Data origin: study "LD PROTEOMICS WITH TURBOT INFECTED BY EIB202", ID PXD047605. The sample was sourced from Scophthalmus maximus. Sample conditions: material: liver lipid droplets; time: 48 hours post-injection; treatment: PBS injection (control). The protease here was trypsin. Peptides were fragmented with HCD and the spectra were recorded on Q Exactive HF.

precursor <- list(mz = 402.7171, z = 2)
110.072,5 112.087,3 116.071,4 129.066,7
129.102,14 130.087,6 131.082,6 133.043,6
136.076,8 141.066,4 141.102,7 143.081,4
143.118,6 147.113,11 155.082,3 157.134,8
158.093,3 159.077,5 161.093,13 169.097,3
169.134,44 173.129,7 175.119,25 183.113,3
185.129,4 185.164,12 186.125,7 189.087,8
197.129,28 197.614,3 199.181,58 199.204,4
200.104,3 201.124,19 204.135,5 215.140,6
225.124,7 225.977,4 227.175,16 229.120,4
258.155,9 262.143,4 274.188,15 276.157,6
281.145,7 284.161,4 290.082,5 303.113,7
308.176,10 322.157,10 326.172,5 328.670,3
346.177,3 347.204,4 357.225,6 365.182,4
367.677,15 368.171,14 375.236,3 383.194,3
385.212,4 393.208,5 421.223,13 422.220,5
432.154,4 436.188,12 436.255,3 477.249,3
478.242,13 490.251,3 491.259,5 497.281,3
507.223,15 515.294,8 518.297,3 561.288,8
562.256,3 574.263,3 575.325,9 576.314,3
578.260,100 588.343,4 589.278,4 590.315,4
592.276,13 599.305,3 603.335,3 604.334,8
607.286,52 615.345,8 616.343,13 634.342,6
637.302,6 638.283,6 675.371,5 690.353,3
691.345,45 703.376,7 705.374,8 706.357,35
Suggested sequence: ILAAC[Carbamidomethyl]EK
Reliability: confident, 99%
Calculated mass: 803.4211 Da | Mass error: -1.8 ppm | Matched intensity: 31% | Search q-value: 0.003 | Precursor neutral mass: 803.420 Da
Annotation:
- 129.10: y1-H2O+
- 130.09: y1-NH3+
- 133.04: Imm-C(cam)
- 147.11: y1+
- 199.18: a2+
- 227.18: b2+
- 276.16: y2+
- 303.11: AAC[Carbamidomethyl] internal
- 346.18: y6++
- 432.15: AAC[Carbamidomethyl]E internal
- 436.19: y3+
- 507.22: y4+
- 578.26: y5+
- 691.35: y6+